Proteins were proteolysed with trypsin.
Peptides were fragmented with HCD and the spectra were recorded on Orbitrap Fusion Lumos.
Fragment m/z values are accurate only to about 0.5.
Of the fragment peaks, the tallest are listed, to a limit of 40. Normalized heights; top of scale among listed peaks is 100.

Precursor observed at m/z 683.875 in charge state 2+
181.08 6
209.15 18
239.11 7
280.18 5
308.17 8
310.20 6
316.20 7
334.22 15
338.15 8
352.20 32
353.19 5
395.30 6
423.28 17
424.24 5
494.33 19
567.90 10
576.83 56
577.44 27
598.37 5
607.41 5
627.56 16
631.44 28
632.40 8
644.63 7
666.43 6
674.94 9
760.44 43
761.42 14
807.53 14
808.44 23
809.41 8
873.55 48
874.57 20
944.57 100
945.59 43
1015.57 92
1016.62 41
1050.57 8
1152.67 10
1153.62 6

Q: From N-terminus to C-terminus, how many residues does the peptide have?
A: Number of residues: 13.

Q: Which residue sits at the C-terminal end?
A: Residue: arginine (R).

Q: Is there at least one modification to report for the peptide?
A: No, there is none to report.

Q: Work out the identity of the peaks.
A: 631.44 is y6 | 760.44 is y7 | 873.55 is y8 | 944.57 is y9 | 1015.57 is y10 | 1152.67 is y11 | 576.83 is y11++ | 627.56 is y12++ | 352.20 is b3 | 423.28 is b4 | 494.33 is b5 | 607.41 is b6 | 567.90 is y11-H2O++ | 334.22 is b3-H2O | 395.30 is a4 | 674.94 is precursor-H2O++ | 353.19 is b3 isotope | 424.24 is b4 isotope | 632.40 is y6 isotope | 761.42 is y7 isotope | 874.57 is y8 isotope | 945.59 is y9 isotope | 1016.62 is y10 isotope | 1153.62 is y11 isotope

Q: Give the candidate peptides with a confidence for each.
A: LTHAAIEGQLGTR
Estimated probability: 0.99
Next best: none found

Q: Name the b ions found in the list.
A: b3, b4, b5 and b6.

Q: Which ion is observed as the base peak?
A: You are looking at y9 at m/z 944.57, which corresponds to the last 9 residues (AIEGQLGTR), charge 1+.